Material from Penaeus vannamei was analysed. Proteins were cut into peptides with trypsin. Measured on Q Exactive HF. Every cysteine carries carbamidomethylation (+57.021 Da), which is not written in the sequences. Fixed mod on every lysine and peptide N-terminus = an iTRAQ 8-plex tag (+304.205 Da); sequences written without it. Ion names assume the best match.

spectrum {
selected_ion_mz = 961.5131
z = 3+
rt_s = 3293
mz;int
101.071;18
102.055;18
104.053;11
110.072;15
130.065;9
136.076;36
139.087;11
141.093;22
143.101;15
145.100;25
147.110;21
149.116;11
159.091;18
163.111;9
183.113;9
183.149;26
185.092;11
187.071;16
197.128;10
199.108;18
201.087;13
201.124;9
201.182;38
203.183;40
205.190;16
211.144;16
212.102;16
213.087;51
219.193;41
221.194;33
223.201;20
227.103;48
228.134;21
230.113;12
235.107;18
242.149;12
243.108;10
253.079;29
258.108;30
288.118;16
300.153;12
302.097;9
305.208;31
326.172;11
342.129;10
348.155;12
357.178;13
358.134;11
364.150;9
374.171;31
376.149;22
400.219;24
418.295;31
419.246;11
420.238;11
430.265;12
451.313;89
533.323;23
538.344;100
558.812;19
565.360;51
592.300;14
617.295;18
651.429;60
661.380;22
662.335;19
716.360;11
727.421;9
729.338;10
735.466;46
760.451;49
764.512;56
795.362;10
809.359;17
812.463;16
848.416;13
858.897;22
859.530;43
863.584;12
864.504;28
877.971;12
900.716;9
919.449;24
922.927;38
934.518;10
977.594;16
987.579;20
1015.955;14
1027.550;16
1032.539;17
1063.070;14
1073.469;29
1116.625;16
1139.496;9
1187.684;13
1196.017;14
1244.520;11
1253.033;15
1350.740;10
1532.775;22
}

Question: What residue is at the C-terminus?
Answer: It is lysine (K).

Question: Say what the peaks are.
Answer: 451.313: y1; 565.360: y2; 735.466: y4; 864.504: y5; 977.594: y6; 1350.740: y9; 418.295: b1; 533.323: b2; 661.380: b3; 760.451: b4; 859.530: b5; 987.579: b6; 1116.625: b7; 1532.775: b11; 300.153: internal LEG; 342.129: internal DPE; 357.178: internal VQE; 374.171: internal PEF; 101.071: immonium Q; 102.055: immonium E

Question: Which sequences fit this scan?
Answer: LDQVVQEAETDPEFLEGINK
Match probability: 99%

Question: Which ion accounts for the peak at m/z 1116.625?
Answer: At m/z 1116.625 the ion is b7, which denotes the first 7 residues (LDQVVQE), charge 1+.